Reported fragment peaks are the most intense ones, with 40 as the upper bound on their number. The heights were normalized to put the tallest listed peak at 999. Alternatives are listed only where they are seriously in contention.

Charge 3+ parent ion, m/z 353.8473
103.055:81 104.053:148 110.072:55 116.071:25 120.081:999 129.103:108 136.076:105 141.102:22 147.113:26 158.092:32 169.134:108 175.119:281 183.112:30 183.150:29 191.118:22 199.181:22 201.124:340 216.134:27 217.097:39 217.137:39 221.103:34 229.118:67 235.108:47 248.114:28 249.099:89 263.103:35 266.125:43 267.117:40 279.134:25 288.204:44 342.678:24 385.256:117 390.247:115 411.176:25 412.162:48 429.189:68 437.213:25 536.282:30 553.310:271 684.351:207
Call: FDLMYSKR
Reliability: 99%
Elemental formula: C48H74N12O13S | Theoretical neutral mass: 1058.5219 Da | Precursor mass error: -1.7 ppm | Share of listed intensity explained: 70% | Backbone bonds with an ion: 5 of 7 | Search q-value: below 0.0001 | Observed mass: 1058.520 Da | Residues the ladder does not order: F1-D2, S6-K7
Peak identities: 104.05 (imm. M) | 120.08 (imm. F) | 136.08 (imm. Y) | 158.09 (y1-17) | 175.12 (y1) | 201.12 (int DL-28) | 216.13 (int SK) | 229.12 (int DL) | 235.11 (a2) | 263.10 (b2) | 342.68 (y5(2+)) | 390.25 (y3) | 536.28 (y4-17) | 553.31 (y4) | 684.35 (y5)

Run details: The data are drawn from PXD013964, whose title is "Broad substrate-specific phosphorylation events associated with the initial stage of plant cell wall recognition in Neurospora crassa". The sample comes from Neurospora crassa. Experimental condition: strain: FGSC 2489; genotype: wild type; medium: Vogel's salts, pre-grown on 2% sucrose; treatment: D-galacturonic acid + L-rhamnose; dose: 1 mM each; time: 2 minute. The digest was prepared with trypsin. Mass spectrometer: Q Exactive.